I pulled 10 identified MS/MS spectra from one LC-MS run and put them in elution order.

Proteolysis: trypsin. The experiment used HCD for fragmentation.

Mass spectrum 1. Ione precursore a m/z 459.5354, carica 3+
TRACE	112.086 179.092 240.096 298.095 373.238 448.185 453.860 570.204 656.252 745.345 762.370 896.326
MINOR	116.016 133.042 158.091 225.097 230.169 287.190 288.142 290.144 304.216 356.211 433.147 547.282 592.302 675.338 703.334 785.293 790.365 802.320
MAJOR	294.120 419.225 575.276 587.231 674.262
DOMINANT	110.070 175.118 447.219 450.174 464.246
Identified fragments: H immonium 110.070, R-NH3 immonium 112.086, C(cam) immonium 133.042, y1-NH3 158.091, y1 175.118, int(SH) 225.097, intact tag 230.169, b1 287.190, y2 290.144, y4^2 294.120, int(HC[+57.0215]) 298.095, a2 419.225, y3-NH3 433.147, b2 447.219, y3 450.174, parent-NH3^3 453.860, a3 547.282, y4-NH3 570.204, b3 575.276, y4 587.231, y5-H2O 656.252, y5 674.262, a4 675.338, b4 703.334, a5 762.370, y6-NH3 785.293, b5 790.365, y6 802.320
Top candidate: [+229.1629]-GC[+57.0215]QQSHC[+57.0215]DR
Confidence: 99%
Next best: none

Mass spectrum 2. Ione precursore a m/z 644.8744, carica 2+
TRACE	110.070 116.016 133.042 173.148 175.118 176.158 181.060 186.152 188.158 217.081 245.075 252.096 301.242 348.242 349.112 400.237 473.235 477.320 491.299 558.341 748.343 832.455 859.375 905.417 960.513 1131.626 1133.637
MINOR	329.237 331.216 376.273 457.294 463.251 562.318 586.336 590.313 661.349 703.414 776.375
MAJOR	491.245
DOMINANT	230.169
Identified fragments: intact tag 230.169, a1 301.242, b1 329.237, y1 376.273, b2 457.294, y2 477.320, a3 558.341, b3 586.336, y4 703.414, y5 832.455, y6 960.513
Top candidate: [+229.1629]-VQEPETK[+229.1629]
Confidence: 99%
Next best: none

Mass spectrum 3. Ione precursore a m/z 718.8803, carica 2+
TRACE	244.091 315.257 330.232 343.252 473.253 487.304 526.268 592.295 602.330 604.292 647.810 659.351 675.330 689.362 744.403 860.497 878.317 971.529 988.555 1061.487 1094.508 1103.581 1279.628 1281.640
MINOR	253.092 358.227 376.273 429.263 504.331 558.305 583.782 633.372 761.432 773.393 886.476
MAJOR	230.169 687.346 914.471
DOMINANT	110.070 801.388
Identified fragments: intact tag 230.169, a1 315.257, b1 343.252, y1 376.273, y3-H2O 602.330, b8 1061.487, y8 1094.508
Top candidate: [+229.1629]-LSSGNEEDK[+229.1629]
Confidence: 90%
Next best: none

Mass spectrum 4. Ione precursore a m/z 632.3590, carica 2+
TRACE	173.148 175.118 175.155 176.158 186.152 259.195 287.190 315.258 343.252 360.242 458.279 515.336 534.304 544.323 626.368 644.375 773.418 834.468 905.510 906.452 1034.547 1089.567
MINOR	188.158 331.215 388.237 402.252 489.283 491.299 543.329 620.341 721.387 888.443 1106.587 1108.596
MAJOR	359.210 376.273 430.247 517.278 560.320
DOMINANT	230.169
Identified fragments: intact tag 230.169, a1 331.215, b1 359.210, y1 376.273, a2 402.252, b2 430.247, y2 491.299, a3 515.336, b3 543.329, y3 620.341, b4-H2O 626.368, b4 644.375, y4 721.387, b5 773.418, y5 834.468, b6 888.443, y6 905.510
Top candidate: [+229.1629]-EALTEDK[+229.1629]
Confidence: 99%
Next best: none

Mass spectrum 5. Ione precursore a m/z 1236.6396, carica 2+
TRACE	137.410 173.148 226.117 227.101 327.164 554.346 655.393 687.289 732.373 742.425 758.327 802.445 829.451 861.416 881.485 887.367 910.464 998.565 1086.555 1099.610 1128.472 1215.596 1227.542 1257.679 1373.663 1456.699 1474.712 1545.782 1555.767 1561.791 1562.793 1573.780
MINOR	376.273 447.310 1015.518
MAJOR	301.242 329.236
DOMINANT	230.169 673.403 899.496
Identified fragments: int(PQ) 226.117, int(PE) 227.101, intact tag 230.169, a1 301.242, int(PQT) 327.164, b1 329.236, y1 376.273, y2 447.310, b3 554.346, b4 655.393, y4 673.403, b5 742.425, y5 802.445, b6 829.451, y6-H2O 881.485, y6 899.496, y7 998.565, b8 1015.518, b9 1086.555, y8 1099.610, b10 1215.596, y10 1257.679, b12 1373.663, b13-H2O 1456.699, b13 1474.712, a14 1545.782, b14-H2O 1555.767, b14 1573.780
Top candidate: [+229.1629]-VPQTSSGEAEGTTVPEPEAK[+229.1629]
Confidence: 99%
Next best: none

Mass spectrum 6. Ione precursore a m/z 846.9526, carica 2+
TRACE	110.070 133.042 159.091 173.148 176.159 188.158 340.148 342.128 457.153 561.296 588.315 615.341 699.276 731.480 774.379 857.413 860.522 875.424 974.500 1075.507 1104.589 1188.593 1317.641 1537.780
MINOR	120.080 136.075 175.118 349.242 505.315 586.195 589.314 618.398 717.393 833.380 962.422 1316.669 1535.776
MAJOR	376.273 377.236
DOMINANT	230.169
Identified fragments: F immonium 120.080, intact tag 230.169, int(PDE) 342.128, a1 349.242, y1 376.273, b1 377.236, int(PDED) 457.153, y2 505.315, int(PDEDE) 586.195, b3 589.314, y3 618.398, int(PDEDEI) 699.276, y4 731.480, b5 833.380, y5 860.522, b6 962.422, b7 1075.507, y7 1104.589, b8 1188.593, y9 1316.669, b9 1317.641
Top candidate: [+229.1629]-FPDEDEILEK[+229.1629]
Confidence: 99%
Next best: none

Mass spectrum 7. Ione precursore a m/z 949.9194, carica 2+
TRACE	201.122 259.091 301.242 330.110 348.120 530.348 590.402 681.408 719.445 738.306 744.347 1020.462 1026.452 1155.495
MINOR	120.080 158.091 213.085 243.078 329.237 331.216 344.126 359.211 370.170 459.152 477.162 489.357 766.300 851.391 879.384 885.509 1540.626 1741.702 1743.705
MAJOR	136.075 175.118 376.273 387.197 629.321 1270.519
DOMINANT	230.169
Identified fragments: F immonium 120.080, y1-NH3 158.091, y1 175.118, int(PD) 213.085, intact tag 230.169, a1 331.216, b1 359.211, y3-NH3 370.170, y3 387.197, y5 629.321, a4 738.306, y6 744.347, b4 766.300, a5 851.391, b5 879.384, y8 1020.462, b6 1026.452, b7 1155.495, b8 1270.519, y12 1540.626
Top candidate: [+229.1629]-ESC[+57.0215]C[+57.0215]IFEDLEPDR
Confidence: 99%
Next best: none

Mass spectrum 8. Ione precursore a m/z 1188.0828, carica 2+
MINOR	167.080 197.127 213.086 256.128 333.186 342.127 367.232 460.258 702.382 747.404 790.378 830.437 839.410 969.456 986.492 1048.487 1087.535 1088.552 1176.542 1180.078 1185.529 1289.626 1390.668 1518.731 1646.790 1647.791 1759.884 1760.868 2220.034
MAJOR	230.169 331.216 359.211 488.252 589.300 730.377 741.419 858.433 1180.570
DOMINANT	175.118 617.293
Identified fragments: y1 175.118, intact tag 230.169, a1 331.216, b1 359.211, a2 460.258, b2 488.252, a3 589.300, b3 617.293, a4 702.382, b4 730.377, y6 790.378, a5 830.437, b5 858.433, b6 986.492, b7 1087.535
Top candidate: [+229.1629]-EEELQQTLQQEQNMLER
Confidence: 99%
Next best: none

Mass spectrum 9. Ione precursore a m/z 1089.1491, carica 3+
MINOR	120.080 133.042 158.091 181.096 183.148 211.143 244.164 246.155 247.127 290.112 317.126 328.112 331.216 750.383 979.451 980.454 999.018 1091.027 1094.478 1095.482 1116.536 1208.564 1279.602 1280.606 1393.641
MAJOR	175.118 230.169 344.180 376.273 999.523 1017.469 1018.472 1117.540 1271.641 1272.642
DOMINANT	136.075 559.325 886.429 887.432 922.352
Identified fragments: C(cam) immonium 133.042, Y immonium 136.075, y1-NH3 158.091, y1 175.118, intact tag 230.169, y2 246.155, int(C[+57.0215]GV) 317.126, int(DPD) 328.112, b1 331.216, b3 559.325, y6 750.383, b6 886.429, b6 13C 887.432, y8 979.451, b7 1017.469, b7 13C 1018.472, y9 1094.478, y9 13C 1095.482, b8 1116.536, b9 1279.602, b9 13C 1280.606
Top candidate: [+229.1629]-TLDPDDMVYC[+57.0215]GVYDNALDNDNYNLAR
Confidence: 90%
Next best: none

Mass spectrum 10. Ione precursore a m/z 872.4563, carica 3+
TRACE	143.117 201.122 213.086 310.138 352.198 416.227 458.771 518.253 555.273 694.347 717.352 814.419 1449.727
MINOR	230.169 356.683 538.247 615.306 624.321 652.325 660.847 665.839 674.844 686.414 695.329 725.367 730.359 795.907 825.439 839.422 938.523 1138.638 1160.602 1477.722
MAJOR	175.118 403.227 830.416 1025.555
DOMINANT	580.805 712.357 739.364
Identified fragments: y1 175.118, int(IS) 201.122, int(PD) 213.086, intact tag 230.169, int(PPD) 310.138, b4^2 352.198, y6^2 356.683, y3 403.227, b5^2 416.227, y4 518.253, int(PPDID) 538.247, b8^2 580.805, y5 615.306, b9^2 624.321, b10-H2O^2 665.839, b10^2 674.844, y6-H2O 694.347, y6-NH3 695.329, y6 712.357, b11-H2O^2 730.359, b11^2 739.364, b12^2 795.907, b5-NH3 814.419, y7 825.439, b13-H2O^2 830.416, b13^2 839.422, y8 938.523, y9 1025.555, y10 1138.638, b8 1160.602, a11 1449.727, b11 1477.722
Top candidate: [+229.1629]-SRTEQLTDSTEISLLPPDIDR
Confidence: 99%
Next best: none